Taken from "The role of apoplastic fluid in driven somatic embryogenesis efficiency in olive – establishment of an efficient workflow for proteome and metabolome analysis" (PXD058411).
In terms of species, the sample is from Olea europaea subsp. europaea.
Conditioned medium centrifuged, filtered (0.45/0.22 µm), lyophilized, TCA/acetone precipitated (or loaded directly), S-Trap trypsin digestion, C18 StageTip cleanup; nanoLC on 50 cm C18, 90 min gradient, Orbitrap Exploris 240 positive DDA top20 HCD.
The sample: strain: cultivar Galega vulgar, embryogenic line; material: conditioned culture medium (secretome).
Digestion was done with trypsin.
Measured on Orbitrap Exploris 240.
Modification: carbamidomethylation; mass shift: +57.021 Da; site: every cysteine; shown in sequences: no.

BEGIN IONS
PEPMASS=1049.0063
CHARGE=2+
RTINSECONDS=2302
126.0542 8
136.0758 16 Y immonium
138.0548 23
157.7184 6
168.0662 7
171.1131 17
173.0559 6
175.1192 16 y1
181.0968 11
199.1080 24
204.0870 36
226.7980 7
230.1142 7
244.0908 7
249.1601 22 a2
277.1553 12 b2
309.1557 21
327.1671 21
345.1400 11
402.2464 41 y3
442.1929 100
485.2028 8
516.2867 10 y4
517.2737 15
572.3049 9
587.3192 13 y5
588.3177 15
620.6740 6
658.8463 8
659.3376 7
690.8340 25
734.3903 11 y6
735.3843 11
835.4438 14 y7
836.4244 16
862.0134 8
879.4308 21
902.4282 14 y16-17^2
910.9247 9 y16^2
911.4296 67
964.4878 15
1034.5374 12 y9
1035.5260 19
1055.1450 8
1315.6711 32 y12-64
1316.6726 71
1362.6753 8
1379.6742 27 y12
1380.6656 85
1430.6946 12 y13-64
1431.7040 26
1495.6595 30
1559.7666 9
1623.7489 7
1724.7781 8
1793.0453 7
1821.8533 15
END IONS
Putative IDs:
* LYPTQDPTM[Oxidation]AQTFANNLR 99%
PTMs: oxidation on M9
Formula: C91H141N25O30S
Precursor error: -0.8 ppm
Backbone bonds with an ion: 9 of 17
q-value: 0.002
Source protein: Peroxidase (OLEA9_A080479, A0A8S0PG50)
Organism: Olea europaea
Neutral mass: 2095.998 Da